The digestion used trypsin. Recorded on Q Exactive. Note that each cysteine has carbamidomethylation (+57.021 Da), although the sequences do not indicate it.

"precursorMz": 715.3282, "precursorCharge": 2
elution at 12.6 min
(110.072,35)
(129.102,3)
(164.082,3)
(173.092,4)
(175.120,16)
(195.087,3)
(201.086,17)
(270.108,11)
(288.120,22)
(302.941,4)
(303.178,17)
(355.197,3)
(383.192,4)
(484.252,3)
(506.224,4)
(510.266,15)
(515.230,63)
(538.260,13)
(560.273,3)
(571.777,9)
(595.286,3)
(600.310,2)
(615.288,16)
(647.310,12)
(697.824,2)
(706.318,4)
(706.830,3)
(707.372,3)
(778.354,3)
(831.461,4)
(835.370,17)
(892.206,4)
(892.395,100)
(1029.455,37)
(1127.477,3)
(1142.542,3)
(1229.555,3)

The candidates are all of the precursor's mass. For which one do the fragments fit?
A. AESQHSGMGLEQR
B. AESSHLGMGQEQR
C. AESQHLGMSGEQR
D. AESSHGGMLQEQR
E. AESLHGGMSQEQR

AESLHGGMSQEQR, option E.

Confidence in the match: very high, 99%
Explained peaks: Imm-H (110.072); a2 (173.092); y1 (175.120); internal HG (195.087); b2 (201.086); b3-H2O (270.108); b3 (288.120); y2 (303.178); b4-H2O (383.192); y9-H2O 2+ (506.224); a5 (510.266); y9 2+ (515.230); b5 (538.260); y4 (560.273); y10 2+ (571.777); b6 (595.286); y11 2+ (615.288); y5 (647.310); prec-H2O 2+ (706.318); y6 (778.354); y7 (835.370); y8 (892.395); y9 (1029.455); b11 (1127.477); y10 (1142.542); y11 (1229.555)